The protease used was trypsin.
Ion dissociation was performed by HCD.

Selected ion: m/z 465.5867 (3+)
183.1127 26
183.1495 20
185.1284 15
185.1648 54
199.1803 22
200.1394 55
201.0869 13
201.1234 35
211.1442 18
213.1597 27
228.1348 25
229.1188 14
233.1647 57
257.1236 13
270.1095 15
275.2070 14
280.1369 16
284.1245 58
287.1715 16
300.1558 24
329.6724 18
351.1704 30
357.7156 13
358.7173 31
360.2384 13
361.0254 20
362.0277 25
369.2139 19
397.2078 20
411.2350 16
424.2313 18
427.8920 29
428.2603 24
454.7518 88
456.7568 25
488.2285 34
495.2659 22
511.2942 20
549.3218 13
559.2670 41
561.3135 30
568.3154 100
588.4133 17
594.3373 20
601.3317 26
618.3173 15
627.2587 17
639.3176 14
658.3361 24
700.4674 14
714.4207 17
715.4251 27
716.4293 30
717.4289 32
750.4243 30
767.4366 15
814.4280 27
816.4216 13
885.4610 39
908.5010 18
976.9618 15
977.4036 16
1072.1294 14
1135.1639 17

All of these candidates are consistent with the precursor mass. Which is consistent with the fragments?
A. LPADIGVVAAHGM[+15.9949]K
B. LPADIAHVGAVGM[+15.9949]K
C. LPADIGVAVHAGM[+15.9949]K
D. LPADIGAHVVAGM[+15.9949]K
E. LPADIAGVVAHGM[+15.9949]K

Which one? E, LPADIAGVVAHGM[+15.9949]K. Matching the b and y ions to the spectrum gives 7 for A, 5 for B, 8 for C, 4 for D and 10 for E.

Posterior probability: 0.99
Matched peaks: {"183.1495": "a2", "211.1442": "b2", "280.1369": "y5^2", "287.1715": "y3-CH4SO", "329.6724": "y6^2", "351.1704": "y3", "369.2139": "a4", "397.2078": "b4", "424.2313": "y4-CH4SO", "427.8920": "y13^3", "488.2285": "y4", "495.2659": "y5-CH4SO", "559.2670": "y5", "594.3373": "y6-CH4SO", "658.3361": "y6", "750.4243": "y8-CH4SO", "814.4280": "y8", "885.4610": "y9"}